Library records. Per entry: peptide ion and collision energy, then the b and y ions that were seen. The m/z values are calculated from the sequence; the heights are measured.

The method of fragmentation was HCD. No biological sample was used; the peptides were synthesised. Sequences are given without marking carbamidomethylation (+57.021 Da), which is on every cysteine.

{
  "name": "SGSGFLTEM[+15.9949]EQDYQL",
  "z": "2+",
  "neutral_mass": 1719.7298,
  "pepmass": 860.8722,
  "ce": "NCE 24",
  "peaks": [
  {"mz": 132.1019, "intensity": 10, "ion": "y1"},
  {"mz": 260.1605, "intensity": 81, "ion": "y2"},
  {"mz": 289.1143, "intensity": 6, "ion": "b4"},
  {"mz": 423.2238, "intensity": 13, "ion": "y3"},
  {"mz": 436.1827, "intensity": 34, "ion": "b5"},
  {"mz": 549.2667, "intensity": 53, "ion": "b6"},
  {"mz": 650.3144, "intensity": 27, "ion": "b7"},
  {"mz": 666.3093, "intensity": 10, "ion": "y5"},
  {"mz": 779.3570, "intensity": 18, "ion": "b8"},
  {"mz": 795.3519, "intensity": 5, "ion": "y6"},
  {"mz": 926.3924, "intensity": 13, "ion": "b9"},
  {"mz": 942.3873, "intensity": 11, "ion": "y7"},
  {"mz": 1055.4351, "intensity": 16, "ion": "b10"},
  {"mz": 1172.4775, "intensity": 10, "ion": "y9"},
  {"mz": 1183.4935, "intensity": 23, "ion": "b11"},
  {"mz": 1285.5616, "intensity": 8, "ion": "y10"},
  {"mz": 1298.5205, "intensity": 100, "ion": "b12"},
  {"mz": 1461.5839, "intensity": 37, "ion": "b13"}
]
}

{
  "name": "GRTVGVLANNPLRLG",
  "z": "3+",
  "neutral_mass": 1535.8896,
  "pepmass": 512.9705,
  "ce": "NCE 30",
  "peaks": [
  {"mz": 189.1234, "intensity": 11, "ion": "y2"},
  {"mz": 278.1843, "intensity": 31, "ion": "y5++"},
  {"mz": 285.6715, "intensity": 3, "ion": "b6++"},
  {"mz": 335.2057, "intensity": 2, "ion": "y6++"},
  {"mz": 342.2136, "intensity": 8, "ion": "b7++"},
  {"mz": 345.2245, "intensity": 8, "ion": "y3"},
  {"mz": 377.7321, "intensity": 4, "ion": "b8++"},
  {"mz": 414.2459, "intensity": 4, "ion": "b4"},
  {"mz": 458.3085, "intensity": 11, "ion": "y4"},
  {"mz": 471.2674, "intensity": 10, "ion": "b5"},
  {"mz": 491.7751, "intensity": 5, "ion": "b10++"},
  {"mz": 555.3613, "intensity": 100, "ion": "y5"},
  {"mz": 570.3358, "intensity": 69, "ion": "b6"},
  {"mz": 669.4042, "intensity": 29, "ion": "y6"},
  {"mz": 674.8940, "intensity": 5, "ion": "b13++"},
  {"mz": 683.4199, "intensity": 53, "ion": "b7"},
  {"mz": 754.4570, "intensity": 32, "ion": "b8"},
  {"mz": 783.4471, "intensity": 31, "ion": "y7"},
  {"mz": 854.4843, "intensity": 15, "ion": "y8"},
  {"mz": 868.4999, "intensity": 26, "ion": "b9"},
  {"mz": 982.5428, "intensity": 6, "ion": "b10"}
]
}

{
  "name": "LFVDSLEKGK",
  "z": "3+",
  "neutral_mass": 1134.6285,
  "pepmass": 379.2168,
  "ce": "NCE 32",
  "peaks": [
  {"mz": 147.1128, "intensity": 100, "ion": "y1"},
  {"mz": 204.1343, "intensity": 66, "ion": "y2"},
  {"mz": 331.1976, "intensity": 10, "ion": "y6++"},
  {"mz": 332.2292, "intensity": 34, "ion": "y3"},
  {"mz": 438.2453, "intensity": 11, "ion": "y8++"},
  {"mz": 461.2718, "intensity": 39, "ion": "y4"},
  {"mz": 574.3559, "intensity": 25, "ion": "y5"},
  {"mz": 661.3879, "intensity": 38, "ion": "y6"},
  {"mz": 776.4149, "intensity": 60, "ion": "y7"}
]
}

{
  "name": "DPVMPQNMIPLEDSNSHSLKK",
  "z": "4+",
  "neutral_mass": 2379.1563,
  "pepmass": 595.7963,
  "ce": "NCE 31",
  "peaks": [
  {"mz": 147.1128, "intensity": 4, "ion": "y1"},
  {"mz": 213.0870, "intensity": 1, "ion": "b2"},
  {"mz": 275.2078, "intensity": 2, "ion": "y2"},
  {"mz": 312.1554, "intensity": 6, "ion": "b3"},
  {"mz": 388.2918, "intensity": 1, "ion": "y3"},
  {"mz": 443.1959, "intensity": 6, "ion": "b4"},
  {"mz": 450.7485, "intensity": 1, "ion": "y8++"},
  {"mz": 452.2369, "intensity": 16, "ion": "y12+++"},
  {"mz": 475.3239, "intensity": 2, "ion": "y4"},
  {"mz": 489.9316, "intensity": 1, "ion": "y13+++"},
  {"mz": 508.2620, "intensity": 1, "ion": "y9++"},
  {"mz": 540.2487, "intensity": 1, "ion": "b5"},
  {"mz": 572.7833, "intensity": 7, "ion": "y10++"},
  {"mz": 612.3828, "intensity": 1, "ion": "y5"},
  {"mz": 614.3123, "intensity": 11, "ion": "y16+++"},
  {"mz": 629.3253, "intensity": 8, "ion": "y11++"},
  {"mz": 646.6631, "intensity": 1, "ion": "y17+++"},
  {"mz": 668.3073, "intensity": 5, "ion": "b6"},
  {"mz": 677.8517, "intensity": 100, "ion": "y12++"},
  {"mz": 699.4148, "intensity": 1, "ion": "y6"},
  {"mz": 734.3937, "intensity": 6, "ion": "y13++"},
  {"mz": 782.3502, "intensity": 23, "ion": "b7"},
  {"mz": 813.4577, "intensity": 1, "ion": "y7"},
  {"mz": 900.4897, "intensity": 3, "ion": "y8"},
  {"mz": 913.3906, "intensity": 18, "ion": "b8"},
  {"mz": 1015.5167, "intensity": 4, "ion": "y9"},
  {"mz": 1026.4747, "intensity": 1, "ion": "b9"},
  {"mz": 1144.5593, "intensity": 6, "ion": "y10"},
  {"mz": 1257.6433, "intensity": 1, "ion": "y11"},
  {"mz": 1354.6962, "intensity": 1, "ion": "y12"}
]
}

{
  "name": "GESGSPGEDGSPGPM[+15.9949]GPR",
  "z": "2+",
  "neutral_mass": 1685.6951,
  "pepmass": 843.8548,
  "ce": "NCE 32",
  "peaks": [
  {"mz": 175.1190, "intensity": 1, "ion": "y1"},
  {"mz": 187.0713, "intensity": 11, "ion": "b2"},
  {"mz": 272.1717, "intensity": 5, "ion": "y2"},
  {"mz": 274.1034, "intensity": 9, "ion": "b3"},
  {"mz": 329.1932, "intensity": 9, "ion": "y3"},
  {"mz": 331.1248, "intensity": 3, "ion": "b4"},
  {"mz": 418.1569, "intensity": 9, "ion": "b5"},
  {"mz": 515.2096, "intensity": 4, "ion": "b6"},
  {"mz": 572.2311, "intensity": 1, "ion": "b7"},
  {"mz": 573.2814, "intensity": 8, "ion": "y5"},
  {"mz": 630.3028, "intensity": 5, "ion": "y6"},
  {"mz": 635.2800, "intensity": 100, "ion": "y13++"},
  {"mz": 678.7961, "intensity": 7, "ion": "y14++"},
  {"mz": 701.2737, "intensity": 3, "ion": "b8"},
  {"mz": 727.3556, "intensity": 79, "ion": "y7"},
  {"mz": 750.8228, "intensity": 1, "ion": "y16++"},
  {"mz": 814.3876, "intensity": 7, "ion": "y8"},
  {"mz": 816.3006, "intensity": 1, "ion": "b9"},
  {"mz": 871.4091, "intensity": 28, "ion": "y9"},
  {"mz": 873.3221, "intensity": 1, "ion": "b10"},
  {"mz": 960.3541, "intensity": 2, "ion": "b11"},
  {"mz": 986.4360, "intensity": 23, "ion": "y10"},
  {"mz": 1115.4786, "intensity": 9, "ion": "y11"},
  {"mz": 1172.5001, "intensity": 16, "ion": "y12"},
  {"mz": 1269.5529, "intensity": 47, "ion": "y13"},
  {"mz": 1356.5848, "intensity": 2, "ion": "y14"},
  {"mz": 1413.6063, "intensity": 1, "ion": "y15"},
  {"mz": 1500.6383, "intensity": 1, "ion": "y16"}
]
}

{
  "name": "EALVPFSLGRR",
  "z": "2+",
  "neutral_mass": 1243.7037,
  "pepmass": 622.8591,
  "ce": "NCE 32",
  "peaks": [
  {"mz": 175.1190, "intensity": 23, "ion": "y1"},
  {"mz": 201.0870, "intensity": 56, "ion": "b2"},
  {"mz": 294.6824, "intensity": 1, "ion": "y5++"},
  {"mz": 314.1711, "intensity": 97, "ion": "b3"},
  {"mz": 331.2201, "intensity": 1, "ion": "y2"},
  {"mz": 368.2166, "intensity": 1, "ion": "y6++"},
  {"mz": 388.2415, "intensity": 3, "ion": "y3"},
  {"mz": 413.2395, "intensity": 9, "ion": "b4"},
  {"mz": 416.7430, "intensity": 100, "ion": "y7++"},
  {"mz": 466.2773, "intensity": 23, "ion": "y8++"},
  {"mz": 501.3256, "intensity": 2, "ion": "y4"},
  {"mz": 510.2922, "intensity": 1, "ion": "b5"},
  {"mz": 522.8193, "intensity": 13, "ion": "y9++"},
  {"mz": 558.3378, "intensity": 38, "ion": "y10++"},
  {"mz": 588.3576, "intensity": 4, "ion": "y5"},
  {"mz": 657.3607, "intensity": 1, "ion": "b6"},
  {"mz": 735.4260, "intensity": 4, "ion": "y6"},
  {"mz": 832.4788, "intensity": 100, "ion": "y7"},
  {"mz": 931.5472, "intensity": 6, "ion": "y8"},
  {"mz": 1044.6312, "intensity": 1, "ion": "y9"},
  {"mz": 1070.5994, "intensity": 7, "ion": "b10"},
  {"mz": 1115.6683, "intensity": 1, "ion": "y10"}
]
}

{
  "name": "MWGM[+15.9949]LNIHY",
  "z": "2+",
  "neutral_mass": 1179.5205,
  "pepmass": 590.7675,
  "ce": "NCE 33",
  "peaks": [
  {"mz": 182.0812, "intensity": 19, "ion": "y1"},
  {"mz": 318.1271, "intensity": 28, "ion": "b2"},
  {"mz": 319.1401, "intensity": 100, "ion": "y2"},
  {"mz": 375.1485, "intensity": 11, "ion": "b3"},
  {"mz": 432.2242, "intensity": 10, "ion": "y3"},
  {"mz": 525.2473, "intensity": 5, "ion": "y8++"},
  {"mz": 546.2671, "intensity": 24, "ion": "y4"},
  {"mz": 659.3511, "intensity": 17, "ion": "y5"},
  {"mz": 806.3865, "intensity": 8, "ion": "y6"},
  {"mz": 863.4080, "intensity": 49, "ion": "y7"},
  {"mz": 1049.4873, "intensity": 5, "ion": "y8"}
]
}

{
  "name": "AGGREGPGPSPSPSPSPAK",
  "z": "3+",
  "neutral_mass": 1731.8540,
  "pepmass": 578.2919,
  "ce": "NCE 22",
  "peaks": [
  {"mz": 129.0659, "intensity": 1, "ion": "b2"},
  {"mz": 147.1128, "intensity": 1, "ion": "y1"},
  {"mz": 218.1499, "intensity": 1, "ion": "y2"},
  {"mz": 250.1474, "intensity": 1, "ion": "y5++"},
  {"mz": 313.1562, "intensity": 2, "ion": "b7++"},
  {"mz": 315.2027, "intensity": 4, "ion": "y3"},
  {"mz": 341.6670, "intensity": 4, "ion": "b8++"},
  {"mz": 342.1884, "intensity": 19, "ion": "b4"},
  {"mz": 342.1898, "intensity": 19, "ion": "y7++"},
  {"mz": 385.7058, "intensity": 1, "ion": "y8++"},
  {"mz": 390.1934, "intensity": 12, "ion": "b9++"},
  {"mz": 433.7094, "intensity": 76, "ion": "b10++"},
  {"mz": 434.2322, "intensity": 100, "ion": "y9++"},
  {"mz": 471.2310, "intensity": 2, "ion": "b5"},
  {"mz": 477.7482, "intensity": 1, "ion": "y10++"},
  {"mz": 482.2358, "intensity": 8, "ion": "b11++"},
  {"mz": 499.2875, "intensity": 5, "ion": "y5"},
  {"mz": 525.7518, "intensity": 41, "ion": "b12++"},
  {"mz": 526.2745, "intensity": 28, "ion": "y11++"},
  {"mz": 528.2525, "intensity": 5, "ion": "b6"},
  {"mz": 574.2782, "intensity": 1, "ion": "b13++"},
  {"mz": 586.3195, "intensity": 2, "ion": "y6"},
  {"mz": 603.3117, "intensity": 5, "ion": "y13++"},
  {"mz": 617.7942, "intensity": 4, "ion": "b14++"},
  {"mz": 625.3052, "intensity": 1, "ion": "b7"},
  {"mz": 631.8224, "intensity": 2, "ion": "y14++"},
  {"mz": 682.3267, "intensity": 26, "ion": "b8"},
  {"mz": 683.3723, "intensity": 50, "ion": "y7"},
  {"mz": 696.3437, "intensity": 1, "ion": "y15++"},
  {"mz": 709.8366, "intensity": 3, "ion": "b16++"},
  {"mz": 770.4043, "intensity": 13, "ion": "y8"},
  {"mz": 793.8815, "intensity": 2, "ion": "b18++"},
  {"mz": 802.9050, "intensity": 3, "ion": "y17++"},
  {"mz": 831.4157, "intensity": 3, "ion": "y18++"},
  {"mz": 866.4115, "intensity": 48, "ion": "b10"},
  {"mz": 867.4570, "intensity": 76, "ion": "y9"},
  {"mz": 954.4891, "intensity": 9, "ion": "y10"},
  {"mz": 963.4643, "intensity": 1, "ion": "b11"},
  {"mz": 1050.4963, "intensity": 6, "ion": "b12"},
  {"mz": 1108.5634, "intensity": 2, "ion": "y12"},
  {"mz": 1331.6339, "intensity": 1, "ion": "b15"}
]
}

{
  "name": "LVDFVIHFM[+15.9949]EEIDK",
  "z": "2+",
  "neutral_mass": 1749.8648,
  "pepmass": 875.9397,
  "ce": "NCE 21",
  "peaks": [
  {"mz": 147.1128, "intensity": 19, "ion": "y1"},
  {"mz": 262.1397, "intensity": 29, "ion": "y2"},
  {"mz": 375.2238, "intensity": 21, "ion": "y3"},
  {"mz": 475.2551, "intensity": 36, "ion": "b4"},
  {"mz": 504.2664, "intensity": 18, "ion": "y4"},
  {"mz": 574.3235, "intensity": 31, "ion": "b5"},
  {"mz": 589.2816, "intensity": 14, "ion": "y9++"},
  {"mz": 638.8157, "intensity": 15, "ion": "y10++"},
  {"mz": 687.4076, "intensity": 18, "ion": "b6"},
  {"mz": 712.3500, "intensity": 41, "ion": "y11++"},
  {"mz": 769.8634, "intensity": 83, "ion": "y12++"},
  {"mz": 819.3976, "intensity": 15, "ion": "y13++"},
  {"mz": 824.4665, "intensity": 24, "ion": "b7"},
  {"mz": 927.4128, "intensity": 42, "ion": "y7"},
  {"mz": 971.5349, "intensity": 18, "ion": "b8"},
  {"mz": 1064.4717, "intensity": 100, "ion": "y8"},
  {"mz": 1177.5558, "intensity": 76, "ion": "y9"},
  {"mz": 1376.6555, "intensity": 25, "ion": "b11"},
  {"mz": 1489.7396, "intensity": 28, "ion": "b12"},
  {"mz": 1538.7196, "intensity": 14, "ion": "y12"},
  {"mz": 1604.7665, "intensity": 33, "ion": "b13"}
]
}

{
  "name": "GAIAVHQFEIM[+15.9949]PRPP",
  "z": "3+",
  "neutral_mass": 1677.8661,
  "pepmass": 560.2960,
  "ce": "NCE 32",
  "peaks": [
  {"mz": 116.0706, "intensity": 55, "ion": "y1"},
  {"mz": 129.0659, "intensity": 9, "ion": "b2"},
  {"mz": 213.1234, "intensity": 16, "ion": "y2"},
  {"mz": 233.6423, "intensity": 8, "ion": "y4++"},
  {"mz": 242.1499, "intensity": 20, "ion": "b3"},
  {"mz": 466.2773, "intensity": 100, "ion": "y4"},
  {"mz": 549.3143, "intensity": 21, "ion": "b6"},
  {"mz": 613.3126, "intensity": 34, "ion": "y5"},
  {"mz": 634.3162, "intensity": 36, "ion": "y10++"},
  {"mz": 677.3729, "intensity": 9, "ion": "b7"},
  {"mz": 683.8505, "intensity": 10, "ion": "y11++"},
  {"mz": 719.3690, "intensity": 41, "ion": "y12++"},
  {"mz": 726.3967, "intensity": 17, "ion": "y6"},
  {"mz": 775.9110, "intensity": 20, "ion": "y13++"},
  {"mz": 824.4413, "intensity": 10, "ion": "b8"},
  {"mz": 855.4393, "intensity": 10, "ion": "y7"},
  {"mz": 953.4839, "intensity": 34, "ion": "b9"},
  {"mz": 1002.5077, "intensity": 15, "ion": "y8"},
  {"mz": 1066.5680, "intensity": 19, "ion": "b10"}
]
}